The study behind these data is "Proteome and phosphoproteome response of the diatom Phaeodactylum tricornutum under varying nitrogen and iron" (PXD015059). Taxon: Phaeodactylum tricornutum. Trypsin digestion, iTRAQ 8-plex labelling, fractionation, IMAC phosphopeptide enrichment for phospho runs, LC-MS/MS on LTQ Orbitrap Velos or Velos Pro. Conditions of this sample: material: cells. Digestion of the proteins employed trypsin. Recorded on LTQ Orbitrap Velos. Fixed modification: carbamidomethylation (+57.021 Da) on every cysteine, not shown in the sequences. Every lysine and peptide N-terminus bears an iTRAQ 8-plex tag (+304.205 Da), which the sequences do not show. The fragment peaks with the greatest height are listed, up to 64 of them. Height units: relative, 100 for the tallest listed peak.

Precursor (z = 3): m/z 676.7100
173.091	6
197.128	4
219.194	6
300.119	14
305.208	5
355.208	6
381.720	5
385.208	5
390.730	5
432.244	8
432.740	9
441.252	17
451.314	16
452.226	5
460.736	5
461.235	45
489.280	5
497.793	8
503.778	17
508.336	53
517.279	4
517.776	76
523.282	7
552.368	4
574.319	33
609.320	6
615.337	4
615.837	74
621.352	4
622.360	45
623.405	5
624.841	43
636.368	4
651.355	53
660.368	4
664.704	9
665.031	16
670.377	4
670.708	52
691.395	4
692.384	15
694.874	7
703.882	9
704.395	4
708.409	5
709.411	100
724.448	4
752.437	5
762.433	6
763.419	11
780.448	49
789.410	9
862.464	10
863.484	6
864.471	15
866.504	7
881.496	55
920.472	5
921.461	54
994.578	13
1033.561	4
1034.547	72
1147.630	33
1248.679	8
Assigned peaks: 451.31 (y(1)), 508.34 (y(2)), 709.41 (y(4)), 355.21 (y(4)^2+), 780.45 (y(5)), 390.73 (y(5)^2+), 881.50 (y(6)), 441.25 (y(6)^2+), 994.58 (y(7)), 497.79 (y(7)^2+), 703.88 (y(11)^2+), 523.28 (b(2)), 921.46 (b(6)), 1034.55 (b(7)), 1147.63 (b(8)), 1248.68 (b(9)), 691.40 (y(4)-H2O), 692.38 (y(4)-NH3), 762.43 (y(5)-H2O), 763.42 (y(5)-NH3), 381.72 (y(5)-H2O^2+), 863.48 (y(6)-H2O), 864.47 (y(6)-NH3), 432.24 (y(6)-H2O^2+), 432.74 (y(6)-NH3^2+), 489.28 (y(7)-NH3^2+), 670.71 (p-H2O^3+), 173.09 (TA internal), 197.13 (VP internal), 300.12 (PSD internal)
Hits:
#1 AM(+15.99)VPSDILTASNGK (0.99)
Calculated mass: 2027.1183 Da | Mass error: -5.0 ppm | Bond coverage: 9 of 13 | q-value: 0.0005 | From protein: Cytosol aminopeptidase domain-containing protein (PTTT1_LOCUS52134, A0A8J9XCY1) | Residues: 271-284 | Species: Phaeodactylum tricornutum | Observed mass: 2027.108 Da